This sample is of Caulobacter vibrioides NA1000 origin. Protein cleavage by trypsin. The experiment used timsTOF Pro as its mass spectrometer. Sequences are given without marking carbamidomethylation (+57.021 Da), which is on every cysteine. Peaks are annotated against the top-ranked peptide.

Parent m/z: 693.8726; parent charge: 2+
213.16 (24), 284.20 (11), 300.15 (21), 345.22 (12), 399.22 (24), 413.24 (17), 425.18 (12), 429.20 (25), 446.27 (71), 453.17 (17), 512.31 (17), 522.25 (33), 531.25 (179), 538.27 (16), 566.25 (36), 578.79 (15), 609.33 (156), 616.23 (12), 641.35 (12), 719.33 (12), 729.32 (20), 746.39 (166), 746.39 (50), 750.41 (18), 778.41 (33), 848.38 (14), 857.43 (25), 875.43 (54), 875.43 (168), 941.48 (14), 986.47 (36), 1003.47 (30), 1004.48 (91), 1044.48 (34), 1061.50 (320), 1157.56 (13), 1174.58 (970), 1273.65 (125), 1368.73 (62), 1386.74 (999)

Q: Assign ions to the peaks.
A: {"precursor": 1386.74, "y10": 1174.58, "y9": 1061.50, "y9^2": 531.25, "y7": 875.43, "y5": 609.33, "y11": 1273.65, "y8": 1004.48, "y4": 446.27, "y6": 746.39, "y8-H2O": 986.47, "y9-NH3": 1044.48, "y9-H2O^2": 522.25, "b7": 778.41, "int. IGEE": 429.20, "y7-H2O": 857.43, "b2": 213.16, "int. VIGE": 399.22, "int. IGE": 300.15, "a7": 750.41, "b5": 512.31, "int. GEEH": 453.17, "y10-H2O^2": 578.79, "b8": 941.48, "y10-NH3": 1157.56, "y3": 345.22, "b6": 641.35}

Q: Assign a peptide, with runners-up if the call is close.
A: {"LVIGEEHYTVAR": 0.99}

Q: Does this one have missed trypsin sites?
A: Missed sites: 0.

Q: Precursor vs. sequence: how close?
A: The m/z calculates to 693.8724, so the error is +0.2 ppm.